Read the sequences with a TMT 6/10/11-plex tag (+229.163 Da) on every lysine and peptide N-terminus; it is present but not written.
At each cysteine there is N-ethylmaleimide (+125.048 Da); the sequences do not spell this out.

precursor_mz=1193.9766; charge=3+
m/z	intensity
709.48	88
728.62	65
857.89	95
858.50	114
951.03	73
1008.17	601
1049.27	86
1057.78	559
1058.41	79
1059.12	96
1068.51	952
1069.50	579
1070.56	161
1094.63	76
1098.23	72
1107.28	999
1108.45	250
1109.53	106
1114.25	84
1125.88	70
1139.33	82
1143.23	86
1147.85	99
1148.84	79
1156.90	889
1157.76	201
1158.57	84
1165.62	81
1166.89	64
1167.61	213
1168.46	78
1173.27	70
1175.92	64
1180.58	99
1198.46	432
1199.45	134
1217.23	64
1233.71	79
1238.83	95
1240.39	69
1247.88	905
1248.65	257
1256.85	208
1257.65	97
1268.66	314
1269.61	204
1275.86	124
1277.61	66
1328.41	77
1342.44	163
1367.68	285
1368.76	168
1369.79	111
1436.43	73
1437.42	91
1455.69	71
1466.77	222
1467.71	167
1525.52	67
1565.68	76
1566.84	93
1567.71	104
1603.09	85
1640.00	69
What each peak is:
ion	m/z
y4	709.48
b9^2	728.62
b12^2	857.89
b15^2	1008.17
b16^2	1057.78
y7	1068.51
y7 13C	1069.50
b17-H2O^2	1098.23
b17^2	1107.28
b18^2	1156.90
y8	1167.61
y8 13C	1168.46
b20-H2O^2	1247.88
b20^2	1256.85
y9	1268.66
y9 13C	1269.61
y10	1367.68
y10 13C	1368.76
b23^2	1436.43
b9	1455.69
y11	1466.77
y11 13C	1467.71
b26^2	1603.09
Suggested sequence: MKETAHSVLGSDANDVVVTVPFDFGEK (confidence 90%)
PTMs: only the fixed ones
Chemical formula: C151[13C]12H258N35[15N]3O49S
Mass error: +5.0 ppm
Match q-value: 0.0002
Taxon: Mus musculus
Residues the ladder does not order: M1-L9, G10-D12, A13-D15, P21-D23, F24-E26

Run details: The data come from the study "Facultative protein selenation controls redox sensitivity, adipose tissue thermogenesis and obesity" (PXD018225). The sample was sourced from Mus musculus. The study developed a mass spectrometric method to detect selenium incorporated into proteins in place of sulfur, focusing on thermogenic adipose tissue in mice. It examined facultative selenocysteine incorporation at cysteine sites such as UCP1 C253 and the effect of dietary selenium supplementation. The proteins underwent trypsin digestion. Instrument and fragmentation method: LTQ Orbitrap Velos, CID. MS2 resolution: low (0.5 m/z tolerance).